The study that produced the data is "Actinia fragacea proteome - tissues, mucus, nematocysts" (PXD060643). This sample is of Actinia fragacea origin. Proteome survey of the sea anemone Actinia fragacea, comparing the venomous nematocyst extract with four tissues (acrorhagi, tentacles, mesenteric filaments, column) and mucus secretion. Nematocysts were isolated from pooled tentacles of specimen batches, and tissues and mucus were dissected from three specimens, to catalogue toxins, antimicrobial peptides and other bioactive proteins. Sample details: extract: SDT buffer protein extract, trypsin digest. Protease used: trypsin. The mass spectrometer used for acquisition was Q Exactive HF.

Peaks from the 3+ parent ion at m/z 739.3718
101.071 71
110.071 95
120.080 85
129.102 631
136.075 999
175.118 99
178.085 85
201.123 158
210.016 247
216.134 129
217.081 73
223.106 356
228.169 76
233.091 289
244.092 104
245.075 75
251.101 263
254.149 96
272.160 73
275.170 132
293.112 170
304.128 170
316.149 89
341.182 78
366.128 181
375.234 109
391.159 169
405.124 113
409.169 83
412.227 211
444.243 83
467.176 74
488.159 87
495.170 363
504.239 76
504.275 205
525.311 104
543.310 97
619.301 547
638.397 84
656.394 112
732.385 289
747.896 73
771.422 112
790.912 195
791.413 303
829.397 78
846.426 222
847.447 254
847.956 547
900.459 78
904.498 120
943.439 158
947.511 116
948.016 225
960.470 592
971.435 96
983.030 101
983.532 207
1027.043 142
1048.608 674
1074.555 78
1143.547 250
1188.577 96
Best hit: VKSEVLDEQDINNLDESLR, probability 0.99
PTMs: none
Theoretical neutral mass: 2215.0968 Da
Source protein: Gelsolin-like protein 1 (LOC116300251, A0A6P8IEX9)
Protein positions: 236-254
Neutral mass: 2215.094 Da
Ions assigned: 960.470: y8 | 619.301: y5 | 732.385: y6 | 1143.547: b10 | 846.426: y7 | 504.275: y4 | 943.439: y8-NH3 | 771.422: b7 | 656.394: b6 | 375.234: y3 | 175.118: y1 | 543.310: b5 | 1188.577: y10 | 316.149: int SEV | 488.159: int DEQD | 444.243: b4 | 900.459: b8 | 829.397: y7-NH3 | 228.169: b2 | 272.160: b5(2+) | 101.071: immonium Q
Another precursor seems to contribute: YSASIISDDSKPAELLLHGAK (3+, m/z 739.06): 251.101: b2 | 275.170: y3 | 409.169: b4 | 412.227: y4 | 525.311: y5 | 638.397: y6 | 1048.608: y10